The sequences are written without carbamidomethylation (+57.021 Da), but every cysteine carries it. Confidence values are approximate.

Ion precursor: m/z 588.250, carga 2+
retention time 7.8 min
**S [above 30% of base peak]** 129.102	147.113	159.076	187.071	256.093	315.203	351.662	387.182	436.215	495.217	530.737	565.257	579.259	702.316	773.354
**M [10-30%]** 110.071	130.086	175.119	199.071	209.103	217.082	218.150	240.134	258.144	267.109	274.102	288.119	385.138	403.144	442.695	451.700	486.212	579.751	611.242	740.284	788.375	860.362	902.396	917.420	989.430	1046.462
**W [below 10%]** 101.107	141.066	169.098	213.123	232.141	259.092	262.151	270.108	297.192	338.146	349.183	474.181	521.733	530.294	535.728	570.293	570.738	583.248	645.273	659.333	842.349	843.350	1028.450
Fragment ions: 702.316 is y6, 565.257 is y5, 351.662 is y6++, 495.217 is y9++, 773.354 is y7, 187.071 is b2, 436.215 is y4, 387.182 is y7++, 159.076 is a2, 530.737 is y10++, 256.093 is b3-H2O, 989.430 is y9, 175.119 is y1, 274.102 is b3, 217.082 is internal SE, 385.138 is b4-H2O, 110.071 is H immonium, 902.396 is y8, 442.695 is y8-H2O++, 288.119 is internal ASE, 451.700 is y8++, 199.071 is internal SE-H2O, 611.242 is b6, 403.144 is b4, 209.103 is internal AH, 486.212 is y9-H2O++, 267.109 is internal HE, 740.284 is b7, 338.146 is internal EAH, 349.183 is y3, 583.248 is a6, 474.181 is b5, 521.733 is y10-H2O++, 270.108 is internal ASE-H2O, 262.151 is y2
Putative peptide: DASEAHESSSR
Reliability: very high, 99%
Mods: none
Monoisotopic mass: 1174.4851 Da
Backbone bonds with an ion: 10 of 10
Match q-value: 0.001
Protein match: Secretogranin-1 (CHGB, P05060)

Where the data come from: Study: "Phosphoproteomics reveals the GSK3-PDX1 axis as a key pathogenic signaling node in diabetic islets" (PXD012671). The study covers Homo sapiens and Mus musculus. Protease used: trypsin. Fragmentation by HCD; spectra measured on Q Exactive.